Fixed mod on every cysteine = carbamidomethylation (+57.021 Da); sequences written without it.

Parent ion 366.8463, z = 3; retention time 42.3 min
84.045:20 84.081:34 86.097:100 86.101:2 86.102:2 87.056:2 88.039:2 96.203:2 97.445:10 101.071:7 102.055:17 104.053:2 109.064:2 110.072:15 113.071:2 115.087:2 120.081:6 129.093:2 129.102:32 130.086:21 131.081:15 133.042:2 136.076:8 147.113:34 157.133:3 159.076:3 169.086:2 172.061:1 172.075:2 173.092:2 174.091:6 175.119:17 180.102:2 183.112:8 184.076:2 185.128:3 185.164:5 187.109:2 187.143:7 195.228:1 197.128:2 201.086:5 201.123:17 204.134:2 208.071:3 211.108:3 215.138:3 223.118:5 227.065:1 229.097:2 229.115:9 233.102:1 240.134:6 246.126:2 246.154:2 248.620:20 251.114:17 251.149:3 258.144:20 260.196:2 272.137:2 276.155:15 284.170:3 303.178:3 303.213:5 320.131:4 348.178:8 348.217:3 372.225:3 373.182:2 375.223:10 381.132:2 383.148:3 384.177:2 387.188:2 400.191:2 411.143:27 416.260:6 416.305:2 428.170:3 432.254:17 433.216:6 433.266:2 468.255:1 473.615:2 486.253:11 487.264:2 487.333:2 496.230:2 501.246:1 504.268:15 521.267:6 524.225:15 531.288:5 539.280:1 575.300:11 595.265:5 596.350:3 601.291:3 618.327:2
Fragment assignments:
- 147.113: y1 +K
- 276.155: y2 +E
- 375.223: y3 +V
- 504.268: y4 +E
- 575.300: y5 +A
- 251.114: b2 +[+26.0157]-SH
- 411.143: b3 +C
- 524.225: b4 +I
- 595.265: b5 +A
- 129.102: y1-H2O
- 130.086: y1-NH3
- 258.144: y2-H2O
- 486.253: y4-H2O
- 233.102: b2-H2O
- 223.118: a2
- 383.148: a3
- 496.230: a4
- 157.133: IA-CO internal
- 173.092: AE-CO internal
- 185.128: IA internal
- 201.086: AE internal
- 84.045: immonium E-H2O
- 84.081: immonium K-NH3
- 86.097: immonium L/I
- 102.055: immonium E
- 110.072: immonium H
- 133.042: immonium C(cam)
Possible identities:
- [+26.0157]-SHCIAEVEK (confidence 90%)
Calculated monoisotopic mass: 1097.5175 Da | Mass error: -0.4 ppm | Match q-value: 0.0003 | From protein: Albumin (ALB, P02769) | Species: Bos taurus | Neutral mass: 1097.517 Da | Residues the ladder does not order: S1-H2

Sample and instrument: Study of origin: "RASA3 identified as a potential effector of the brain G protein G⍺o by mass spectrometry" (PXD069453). Organism(s): Mus musculus. Experimental condition: material: whole brain lysate immunoprecipitate; treatment: control IgG IP; extract: gel plug in-gel tryptic digest. Proteolysis: trypsin. Data were collected with HCD fragmentation on Q Exactive Plus.